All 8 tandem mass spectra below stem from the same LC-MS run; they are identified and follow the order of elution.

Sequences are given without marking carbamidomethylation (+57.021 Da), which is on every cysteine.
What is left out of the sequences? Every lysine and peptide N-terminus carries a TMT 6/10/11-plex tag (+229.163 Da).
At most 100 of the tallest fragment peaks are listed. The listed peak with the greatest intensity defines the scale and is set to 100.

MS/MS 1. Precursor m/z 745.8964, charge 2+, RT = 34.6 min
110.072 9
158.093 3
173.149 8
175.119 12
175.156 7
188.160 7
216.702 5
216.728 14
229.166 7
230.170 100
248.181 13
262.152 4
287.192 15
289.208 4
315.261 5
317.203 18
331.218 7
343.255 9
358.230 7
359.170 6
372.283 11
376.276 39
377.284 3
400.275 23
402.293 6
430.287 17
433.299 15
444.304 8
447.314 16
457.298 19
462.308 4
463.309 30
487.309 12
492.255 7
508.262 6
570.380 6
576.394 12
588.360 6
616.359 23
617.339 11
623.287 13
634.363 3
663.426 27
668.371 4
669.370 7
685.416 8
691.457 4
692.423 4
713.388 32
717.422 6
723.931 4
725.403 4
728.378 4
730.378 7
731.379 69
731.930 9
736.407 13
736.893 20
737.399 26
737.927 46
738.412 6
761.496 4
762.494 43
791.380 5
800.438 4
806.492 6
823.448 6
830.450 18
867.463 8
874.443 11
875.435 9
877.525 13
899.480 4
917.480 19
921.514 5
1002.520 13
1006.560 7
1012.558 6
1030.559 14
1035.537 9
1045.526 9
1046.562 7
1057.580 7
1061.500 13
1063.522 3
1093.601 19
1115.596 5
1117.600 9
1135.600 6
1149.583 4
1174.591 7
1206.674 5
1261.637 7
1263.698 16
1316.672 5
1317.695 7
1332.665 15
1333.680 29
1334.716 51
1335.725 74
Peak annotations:
m/z 175.119: y1+
m/z 262.152: y2+
m/z 617.339: y5+
m/z 875.435: y7+
m/z 1061.500: y8+
m/z 1174.591: y9+
m/z 317.203: b1+
m/z 430.287: b2+
m/z 616.359: b3+
m/z 874.443: b5+
m/z 1002.520: b6+
m/z 1115.596: b7+
m/z 1316.672: b9+
m/z 158.093: y1-NH3+
m/z 359.170: y3-NH3+
m/z 728.378: y6-H2O+
m/z 289.208: a1+
m/z 402.293: a2+
m/z 736.893: prec-H2O++
m/z 230.170: intact tag
m/z 737.399: prec-H2O++ 13C
Leading candidate: SIWEEQINSR
ID confidence: 90%

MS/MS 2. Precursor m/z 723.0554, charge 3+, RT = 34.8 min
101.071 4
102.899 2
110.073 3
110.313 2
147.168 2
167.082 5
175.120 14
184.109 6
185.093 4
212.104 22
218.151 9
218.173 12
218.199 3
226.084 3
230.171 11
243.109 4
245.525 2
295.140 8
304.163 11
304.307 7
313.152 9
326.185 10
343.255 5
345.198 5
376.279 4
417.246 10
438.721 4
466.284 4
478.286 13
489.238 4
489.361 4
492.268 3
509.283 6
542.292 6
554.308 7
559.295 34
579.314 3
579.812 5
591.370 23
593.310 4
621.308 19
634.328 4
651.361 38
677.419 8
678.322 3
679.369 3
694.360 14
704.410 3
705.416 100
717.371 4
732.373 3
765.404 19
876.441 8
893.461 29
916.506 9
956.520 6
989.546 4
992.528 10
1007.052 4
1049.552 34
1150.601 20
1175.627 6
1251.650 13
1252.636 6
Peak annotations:
m/z 175.120: y1+
m/z 304.163: y2+
m/z 417.246: y3+
m/z 554.308: y4+
m/z 651.361: y5+
m/z 326.185: y5++
m/z 765.404: y6+
m/z 893.461: y7+
m/z 992.528: y8+
m/z 1049.552: y9+
m/z 1150.601: y10+
m/z 1251.650: y11+
m/z 478.286: b2+
m/z 591.370: b3+
m/z 705.416: b4+
m/z 916.506: b6+
m/z 1175.627: b9+
m/z 634.328: y5-NH3+
m/z 876.441: y7-NH3+
m/z 438.721: y7-NH3++
m/z 677.419: a4+
m/z 184.109: int NP-CO
m/z 212.104: int NP
m/z 243.109: int QN
m/z 295.140: int PNT-H2O
m/z 313.152: int PNT
m/z 101.071: imm. Q
m/z 110.073: imm. H
m/z 230.171: intact tag
Leading candidate: FTLNPNTTGVQNPHIER
ID confidence: 99%

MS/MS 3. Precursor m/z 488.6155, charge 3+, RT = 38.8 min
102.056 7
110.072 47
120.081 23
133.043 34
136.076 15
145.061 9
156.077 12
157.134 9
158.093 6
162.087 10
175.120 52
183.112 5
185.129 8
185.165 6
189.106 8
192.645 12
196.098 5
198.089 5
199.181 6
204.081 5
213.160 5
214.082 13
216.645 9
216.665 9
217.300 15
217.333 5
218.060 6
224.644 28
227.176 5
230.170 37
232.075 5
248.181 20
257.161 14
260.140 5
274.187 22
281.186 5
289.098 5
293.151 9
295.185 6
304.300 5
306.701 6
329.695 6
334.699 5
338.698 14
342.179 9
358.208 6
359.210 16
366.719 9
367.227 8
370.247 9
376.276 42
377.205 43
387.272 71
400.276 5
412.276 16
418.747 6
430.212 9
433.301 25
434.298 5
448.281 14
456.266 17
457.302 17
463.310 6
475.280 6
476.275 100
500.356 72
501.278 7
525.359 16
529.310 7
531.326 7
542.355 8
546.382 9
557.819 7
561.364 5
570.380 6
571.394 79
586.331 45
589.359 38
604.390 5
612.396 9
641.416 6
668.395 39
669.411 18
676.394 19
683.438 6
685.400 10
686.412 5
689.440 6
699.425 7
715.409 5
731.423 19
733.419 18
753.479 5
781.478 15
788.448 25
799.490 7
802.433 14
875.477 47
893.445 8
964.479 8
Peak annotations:
m/z 175.120: y1+
m/z 274.187: y2+
m/z 387.272: y3+
m/z 500.356: y4+
m/z 571.394: y5+
m/z 731.423: y6+
m/z 788.448: y7+
m/z 875.477: y8+
m/z 377.205: b1+
m/z 476.275: b2+
m/z 589.359: b3+
m/z 676.394: b4+
m/z 733.419: b5+
m/z 893.445: b6+
m/z 964.479: b7+
m/z 158.093: y1-NH3+
m/z 257.161: y2-NH3+
m/z 370.247: y3-NH3+
m/z 412.276: b2-CH4SO+
m/z 525.359: b3-CH4SO+
m/z 612.396: b4-CH4SO+
m/z 669.411: b5-CH4SO+
m/z 715.409: b5-H2O+
m/z 448.281: a2+
m/z 561.364: a3+
m/z 145.061: int SG
m/z 157.134: int AI-CO
m/z 185.129: int AI
m/z 185.165: int VL-CO
m/z 199.181: int II-CO
m/z 204.081: int CA-CO
m/z 213.160: int VL
m/z 218.060: int GC
m/z 227.176: int II
m/z 232.075: int CA
m/z 289.098: int GCA
m/z 133.043: imm. C(cam)
m/z 230.170: intact tag
Leading candidate: M[+15.9949]VLSGCAIIVR
ID confidence: 99%
Probable second peptide in the scan: GLGPNLVGVAPSR, 3+, precursor 489.30. Ions: b2+ 400.276, y5+ 529.310, y6+ 586.331, b5+ 668.395, y7+ 685.400, b6+ 781.478

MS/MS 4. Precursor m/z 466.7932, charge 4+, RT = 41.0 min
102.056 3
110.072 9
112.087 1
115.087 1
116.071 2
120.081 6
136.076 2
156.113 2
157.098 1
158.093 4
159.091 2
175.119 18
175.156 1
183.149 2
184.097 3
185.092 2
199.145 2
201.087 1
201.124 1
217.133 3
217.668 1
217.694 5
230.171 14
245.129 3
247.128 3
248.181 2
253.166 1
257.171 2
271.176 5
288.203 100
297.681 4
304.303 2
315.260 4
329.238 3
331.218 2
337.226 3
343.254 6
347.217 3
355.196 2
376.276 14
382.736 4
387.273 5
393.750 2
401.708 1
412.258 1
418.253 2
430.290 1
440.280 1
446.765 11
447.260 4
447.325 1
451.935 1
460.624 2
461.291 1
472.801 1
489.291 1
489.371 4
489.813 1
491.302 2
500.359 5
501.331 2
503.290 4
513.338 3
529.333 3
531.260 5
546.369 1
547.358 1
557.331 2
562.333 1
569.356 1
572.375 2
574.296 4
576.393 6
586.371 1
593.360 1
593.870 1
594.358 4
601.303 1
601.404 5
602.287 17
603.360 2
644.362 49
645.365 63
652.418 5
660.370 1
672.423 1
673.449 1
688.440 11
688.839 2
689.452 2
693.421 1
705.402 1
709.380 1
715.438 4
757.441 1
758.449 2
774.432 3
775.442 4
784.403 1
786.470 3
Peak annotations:
m/z 376.276: y1+
m/z 576.393: y3+
m/z 673.449: y4+
m/z 337.226: y4++
m/z 586.371: y10++
m/z 343.254: b1+
m/z 594.358: b3+
m/z 297.681: b3++
m/z 693.421: b4+
m/z 347.217: b4++
m/z 382.736: b5++
m/z 418.253: b6++
m/z 446.765: b7++
m/z 315.260: a1+
m/z 110.072: imm. H
m/z 230.171: intact tag
Leading candidate: LNHVAAGLVSPSLK
ID confidence: 90%

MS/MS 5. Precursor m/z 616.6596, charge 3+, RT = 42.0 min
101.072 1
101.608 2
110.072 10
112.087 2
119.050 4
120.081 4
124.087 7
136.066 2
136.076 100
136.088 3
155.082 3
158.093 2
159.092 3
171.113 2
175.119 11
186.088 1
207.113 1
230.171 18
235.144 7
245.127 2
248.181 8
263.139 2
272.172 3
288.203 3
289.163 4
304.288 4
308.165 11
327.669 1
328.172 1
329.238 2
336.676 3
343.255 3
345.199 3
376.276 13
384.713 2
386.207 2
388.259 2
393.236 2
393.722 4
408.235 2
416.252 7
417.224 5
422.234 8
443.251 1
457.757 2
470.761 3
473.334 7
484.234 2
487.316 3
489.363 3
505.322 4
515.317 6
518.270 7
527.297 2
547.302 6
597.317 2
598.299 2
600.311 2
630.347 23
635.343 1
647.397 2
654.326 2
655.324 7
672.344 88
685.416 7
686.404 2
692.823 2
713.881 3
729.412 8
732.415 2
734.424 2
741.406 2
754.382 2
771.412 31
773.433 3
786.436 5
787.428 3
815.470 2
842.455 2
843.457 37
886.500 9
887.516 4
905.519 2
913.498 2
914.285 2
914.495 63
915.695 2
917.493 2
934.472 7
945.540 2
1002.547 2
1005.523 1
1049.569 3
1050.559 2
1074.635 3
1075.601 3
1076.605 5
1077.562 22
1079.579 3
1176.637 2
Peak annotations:
m/z 175.119: y1+
m/z 289.163: y2+
m/z 417.224: y3+
m/z 518.270: y4+
m/z 308.165: y5++
m/z 672.344: y6+
m/z 336.676: y6++
m/z 771.412: y7+
m/z 386.207: y7++
m/z 934.472: y8+
m/z 1005.523: y9+
m/z 416.252: b1+
m/z 515.317: b2+
m/z 630.347: b3+
m/z 729.412: b4+
m/z 786.436: b5+
m/z 843.457: b6+
m/z 914.495: b7+
m/z 1077.562: b8+
m/z 1176.637: b9+
m/z 158.093: y1-NH3+
m/z 597.317: y5-H2O+
m/z 598.299: y5-NH3+
m/z 655.324: y6-NH3+
m/z 327.669: y6-H2O++
m/z 754.382: y7-NH3+
m/z 388.259: a1+
m/z 886.500: a7+
m/z 1049.569: a8+
m/z 155.082: int GP
m/z 186.088: int GGA
m/z 235.144: int YV-CO
m/z 263.139: int YV
m/z 101.072: imm. Q
m/z 112.087: imm. R-NH3
m/z 136.076: imm. Y
m/z 159.092: imm. W
m/z 230.171: intact tag
Leading candidate: WVDVGGAYVGPTQNR
ID confidence: 99%

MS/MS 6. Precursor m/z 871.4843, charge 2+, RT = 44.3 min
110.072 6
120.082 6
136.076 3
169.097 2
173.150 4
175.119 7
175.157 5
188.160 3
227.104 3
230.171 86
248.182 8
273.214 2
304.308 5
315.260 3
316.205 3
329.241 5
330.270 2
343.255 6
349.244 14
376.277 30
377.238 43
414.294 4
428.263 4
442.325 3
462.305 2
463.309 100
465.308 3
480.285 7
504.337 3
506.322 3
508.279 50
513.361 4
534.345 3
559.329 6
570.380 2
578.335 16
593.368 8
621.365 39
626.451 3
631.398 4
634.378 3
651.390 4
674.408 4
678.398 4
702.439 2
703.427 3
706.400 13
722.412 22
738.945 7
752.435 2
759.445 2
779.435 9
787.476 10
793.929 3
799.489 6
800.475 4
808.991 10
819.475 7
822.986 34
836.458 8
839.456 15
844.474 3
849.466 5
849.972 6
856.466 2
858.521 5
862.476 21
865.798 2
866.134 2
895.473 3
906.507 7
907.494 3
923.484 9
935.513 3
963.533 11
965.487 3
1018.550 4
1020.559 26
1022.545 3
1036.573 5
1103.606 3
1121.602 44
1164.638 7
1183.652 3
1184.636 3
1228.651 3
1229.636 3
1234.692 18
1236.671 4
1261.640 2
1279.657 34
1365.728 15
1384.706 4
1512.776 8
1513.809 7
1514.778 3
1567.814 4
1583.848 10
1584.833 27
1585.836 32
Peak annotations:
m/z 376.277: y1+
m/z 463.309: y2+
m/z 578.335: y3+
m/z 706.400: y4+
m/z 819.475: y5+
m/z 906.507: y6+
m/z 963.533: y7+
m/z 1020.559: y8+
m/z 1121.602: y9+
m/z 1234.692: y10+
m/z 1365.728: y11+
m/z 377.238: b1+
m/z 508.279: b2+
m/z 621.365: b3+
m/z 722.412: b4+
m/z 779.435: b5+
m/z 836.458: b6+
m/z 923.484: b7+
m/z 1036.573: b8+
m/z 1164.638: b9+
m/z 1279.657: b10+
m/z 1261.640: b10-H2O+
m/z 349.244: a1+
m/z 480.285: a2+
m/z 593.368: a3+
m/z 862.476: prec-H2O++
m/z 120.082: imm. F
m/z 230.171: intact tag
Leading candidate: FMITGGSLQDSK
ID confidence: 99%

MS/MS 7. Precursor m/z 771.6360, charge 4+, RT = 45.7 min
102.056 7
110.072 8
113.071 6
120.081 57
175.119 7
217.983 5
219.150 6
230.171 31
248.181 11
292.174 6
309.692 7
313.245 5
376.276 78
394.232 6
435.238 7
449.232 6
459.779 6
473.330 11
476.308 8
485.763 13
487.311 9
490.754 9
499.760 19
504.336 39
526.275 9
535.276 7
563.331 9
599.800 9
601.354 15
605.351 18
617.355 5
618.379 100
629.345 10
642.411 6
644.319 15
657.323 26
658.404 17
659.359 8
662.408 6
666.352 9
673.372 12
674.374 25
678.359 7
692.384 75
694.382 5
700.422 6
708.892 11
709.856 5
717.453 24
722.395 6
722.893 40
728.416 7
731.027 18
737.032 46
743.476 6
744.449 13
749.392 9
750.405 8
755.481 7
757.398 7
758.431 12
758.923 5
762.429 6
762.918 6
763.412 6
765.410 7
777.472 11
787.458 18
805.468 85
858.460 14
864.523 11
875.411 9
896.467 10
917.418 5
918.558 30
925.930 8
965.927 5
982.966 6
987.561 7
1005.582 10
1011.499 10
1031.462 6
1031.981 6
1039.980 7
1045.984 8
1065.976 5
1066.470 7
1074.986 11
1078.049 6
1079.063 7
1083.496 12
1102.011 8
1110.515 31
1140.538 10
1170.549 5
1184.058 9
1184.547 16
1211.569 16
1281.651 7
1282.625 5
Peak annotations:
m/z 376.276: y1+
m/z 504.336: y2+
m/z 618.379: y3+
m/z 309.692: y3++
m/z 717.453: y4+
m/z 864.523: y5+
m/z 1281.651: y8+
m/z 709.856: y9++
m/z 875.411: y12++
m/z 925.930: y13++
m/z 982.966: y14++
m/z 1039.980: y15++
m/z 1083.496: y16++
m/z 476.308: b2+
m/z 605.351: b3+
m/z 692.384: b4+
m/z 805.468: b5+
m/z 918.558: b6+
m/z 1005.582: b7+
m/z 1045.984: b16++
m/z 1110.515: b17++
m/z 1184.058: b18++
m/z 487.311: y2-NH3+
m/z 601.354: y3-NH3+
m/z 700.422: y4-NH3+
m/z 917.418: y13-NH3++
m/z 1031.462: y15-NH3++
m/z 1074.986: y16-NH3++
m/z 674.374: b4-H2O+
m/z 787.458: b5-H2O+
m/z 987.561: b7-H2O+
m/z 1102.011: b17-NH3++
m/z 777.472: a5+
m/z 102.056: imm. E
m/z 110.072: imm. H
m/z 120.081: imm. F
m/z 230.171: intact tag
Leading candidate: FVESILSNNTTDDHCQEFVNQK
ID confidence: 99%

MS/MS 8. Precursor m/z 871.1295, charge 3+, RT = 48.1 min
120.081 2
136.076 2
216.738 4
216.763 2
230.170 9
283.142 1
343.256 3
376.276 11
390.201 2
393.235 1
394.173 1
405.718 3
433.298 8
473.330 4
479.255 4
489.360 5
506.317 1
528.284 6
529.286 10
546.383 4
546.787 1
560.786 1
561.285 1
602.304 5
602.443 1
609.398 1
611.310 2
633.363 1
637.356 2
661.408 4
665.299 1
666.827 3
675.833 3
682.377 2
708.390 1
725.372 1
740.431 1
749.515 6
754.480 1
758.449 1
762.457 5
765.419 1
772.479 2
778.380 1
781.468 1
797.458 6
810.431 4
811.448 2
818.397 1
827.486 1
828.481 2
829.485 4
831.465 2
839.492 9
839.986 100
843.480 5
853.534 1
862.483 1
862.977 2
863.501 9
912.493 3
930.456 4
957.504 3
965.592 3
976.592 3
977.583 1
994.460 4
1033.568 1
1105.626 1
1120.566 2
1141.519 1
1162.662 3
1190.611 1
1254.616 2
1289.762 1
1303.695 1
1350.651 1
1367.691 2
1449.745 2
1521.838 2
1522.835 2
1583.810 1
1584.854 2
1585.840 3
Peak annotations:
m/z 376.276: y1+
m/z 433.298: y2+
m/z 546.383: y3+
m/z 661.408: y4+
m/z 762.457: y5+
m/z 863.501: y6+
m/z 976.592: y7+
m/z 1105.626: y8+
m/z 1162.662: y9+
m/z 682.377: b4+
m/z 810.431: b5+
m/z 405.718: b5++
m/z 957.504: b6+
m/z 479.255: b6++
m/z 1120.566: b7+
m/z 560.786: b7++
m/z 611.310: b8++
m/z 1350.651: b9+
m/z 675.833: b9++
m/z 1449.745: b10+
m/z 725.372: b10++
m/z 818.397: b12++
m/z 602.304: b8-H2O++
m/z 666.827: b9-H2O++
m/z 120.081: imm. F
m/z 136.076: imm. Y
m/z 230.170: intact tag
m/z 561.285: b7++ 13C
Leading candidate: HTDVQFYTEVGEITTDLGK
ID confidence: 99%
Probable second peptide in the scan: CM[+15.9949]QLTDFILK, 2+, precursor 871.99. Ions: y2+ 489.360, y3+ 602.443, b3+ 665.299, y4+ 749.515, b4+ 778.380, y6+ 965.592, b6+ 994.460, b7+ 1141.519, b8+ 1254.616, b9+ 1367.691

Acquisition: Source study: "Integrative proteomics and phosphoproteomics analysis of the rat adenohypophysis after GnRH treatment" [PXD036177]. The sample was sourced from Rattus norvegicus. The sample: material: adenohypophysis; multiplexed conditions: negative control and GnRH (gonadorelin) treated. The proteins had been digested by trypsin. Instrument: Q Exactive HF; fragmentation: HCD.